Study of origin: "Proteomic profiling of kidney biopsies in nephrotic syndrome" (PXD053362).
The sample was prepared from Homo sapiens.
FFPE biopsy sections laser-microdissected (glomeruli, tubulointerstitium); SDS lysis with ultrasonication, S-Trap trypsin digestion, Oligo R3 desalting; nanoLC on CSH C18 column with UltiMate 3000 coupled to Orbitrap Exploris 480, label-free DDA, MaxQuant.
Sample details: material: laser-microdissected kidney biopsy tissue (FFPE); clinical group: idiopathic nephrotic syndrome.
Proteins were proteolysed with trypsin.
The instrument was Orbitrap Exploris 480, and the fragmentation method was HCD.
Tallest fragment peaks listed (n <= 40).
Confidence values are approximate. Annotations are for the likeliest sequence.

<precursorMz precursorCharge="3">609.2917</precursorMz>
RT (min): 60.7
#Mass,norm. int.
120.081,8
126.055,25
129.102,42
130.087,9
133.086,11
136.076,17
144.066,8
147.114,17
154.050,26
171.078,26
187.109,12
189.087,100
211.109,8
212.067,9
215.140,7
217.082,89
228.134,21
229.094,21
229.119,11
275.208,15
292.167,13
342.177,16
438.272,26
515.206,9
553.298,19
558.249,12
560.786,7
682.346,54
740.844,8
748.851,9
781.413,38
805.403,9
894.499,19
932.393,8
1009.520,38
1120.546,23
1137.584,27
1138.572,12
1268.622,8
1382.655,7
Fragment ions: 147.114 y1 +K, 275.208 y2 +K, 438.272 y3 +Y, 553.298 y4 +D, 682.346 y5 +E, 781.413 y6 +V, 894.499 y7 +L, 1009.520 y8 +D, 1137.584 y9 +Q, 1268.622 y10 +M, 1382.655 y11 +N, 748.851 y12^2+ +N, 805.403 y13^2+ +L, 217.082 b2 +SE, 558.249 b5 +LNN, 932.393 b8 +MQD, 129.102 y1-H2O, 130.087 y1-NH3, 1120.546 y9-NH3, 560.786 y9-NH3^2+, 189.087 a2, 228.134 int LN, 229.094 int NN, 229.119 int DL, 292.167 int YK, 342.177 int LNN, 136.076 Imm-Y
Match: SELNNMQDLVEDYKK - 99%
Mods: none | Monoisotopic mass: 1824.8564 Da | Explained intensity: 80% | Backbone bonds with an ion: 13 of 14 | From protein: Keratin, type II cytoskeletal 2 epidermal (KRT2, P35908) | Organism: Homo sapiens | Neutral mass: 1824.853 Da | Residues the ladder does not order: S1-E2